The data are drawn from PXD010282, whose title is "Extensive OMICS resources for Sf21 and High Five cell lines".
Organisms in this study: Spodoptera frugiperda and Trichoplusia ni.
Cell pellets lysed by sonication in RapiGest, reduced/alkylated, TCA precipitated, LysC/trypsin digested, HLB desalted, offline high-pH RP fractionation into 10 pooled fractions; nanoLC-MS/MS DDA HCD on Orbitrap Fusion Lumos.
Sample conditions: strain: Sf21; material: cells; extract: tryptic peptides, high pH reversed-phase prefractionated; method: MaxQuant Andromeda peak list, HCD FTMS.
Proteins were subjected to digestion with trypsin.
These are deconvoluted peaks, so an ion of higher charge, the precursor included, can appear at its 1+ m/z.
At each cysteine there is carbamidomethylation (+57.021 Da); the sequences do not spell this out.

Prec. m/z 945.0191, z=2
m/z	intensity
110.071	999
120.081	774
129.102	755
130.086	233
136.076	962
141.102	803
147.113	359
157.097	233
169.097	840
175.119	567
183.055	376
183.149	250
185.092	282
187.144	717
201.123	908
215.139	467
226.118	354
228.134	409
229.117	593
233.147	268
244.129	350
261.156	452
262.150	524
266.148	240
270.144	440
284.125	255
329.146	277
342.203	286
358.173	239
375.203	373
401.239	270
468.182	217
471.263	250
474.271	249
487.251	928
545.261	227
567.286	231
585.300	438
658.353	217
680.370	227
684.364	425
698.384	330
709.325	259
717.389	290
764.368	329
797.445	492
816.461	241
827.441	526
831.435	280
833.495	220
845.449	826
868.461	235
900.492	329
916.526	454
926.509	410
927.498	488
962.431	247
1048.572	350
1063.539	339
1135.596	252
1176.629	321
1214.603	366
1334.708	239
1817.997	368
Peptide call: APPAGPTLSEIAAILPENK [good, 90%]
Elemental formula: C85H141N21O27; Theoretical neutral mass: 1888.0306 Da; Precursor mass error: -3.7 ppm; Intensity explained: 23%; Cleavages seen: 7 of 18; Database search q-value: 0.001; Observed mass: 1888.024 Da
Interpreted peaks: 487.251 (y4+), 169.097 (b2+), 141.102 (a2+), 129.102 (y1-H2O+), 261.156 (y2+), 1817.997 (y18+), 147.113 (y1+), 244.129 (y2-NH3+), 900.492 (y18-H2O++), 1176.629 (b13+), 266.148 (b3+), 130.086 (y1-NH3+)